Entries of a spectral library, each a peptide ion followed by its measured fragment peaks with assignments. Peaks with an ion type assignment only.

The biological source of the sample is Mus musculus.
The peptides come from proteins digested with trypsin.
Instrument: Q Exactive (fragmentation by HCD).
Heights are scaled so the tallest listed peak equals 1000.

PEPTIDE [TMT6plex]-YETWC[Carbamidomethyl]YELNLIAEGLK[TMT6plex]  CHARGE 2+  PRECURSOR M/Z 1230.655
* 230.170  1000 = whole tag
* 365.239  107 = a1
* 376.276  421 = y1
* 393.235  171 = b1
* 494.282  143 = a2
* 522.277  275 = b2
* 546.382  272 = y3
* 623.324  275 = b3
* 675.422  91 = y4
* 746.466  168 = y5
* 941.441  83 = a5
* 969.433  132 = b5
* 1261.531  174 = b7
* 1488.667  88 = b9
Estimated confidence: highly likely, 90%

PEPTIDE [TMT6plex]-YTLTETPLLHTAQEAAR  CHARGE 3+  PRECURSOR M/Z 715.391
* 110.071  942 = imm. H
* 175.119  387 = y1
* 183.149  260 = internal PL-CO
* 211.144  179 = internal PL
* 230.170  685 = whole tag
* 239.114  134 = internal HT
* 251.150  117 = internal LH
* 317.194  185 = y3
* 393.234  220 = b1
* 433.217  260 = y8-H2O++
* 442.223  129 = y8++
* 494.282  352 = b2
* 574.295  155 = y5
* 607.365  625 = b3
* 645.332  556 = y6
* 690.401  234 = b4-H2O
* 708.413  540 = b4
* 746.380  905 = y7
* 809.462  186 = a5
* 819.446  126 = b5-H2O
* 837.455  1000 = b5
* 865.424  161 = y8-H2O
* 883.438  927 = y8
* 910.506  153 = a6
* 920.492  346 = b6-H2O
* 938.503  797 = b6
* 996.523  355 = y9
* 1109.614  173 = y10
* 1148.640  241 = b8
* 1206.652  227 = y11
Estimated confidence: almost certain, 99%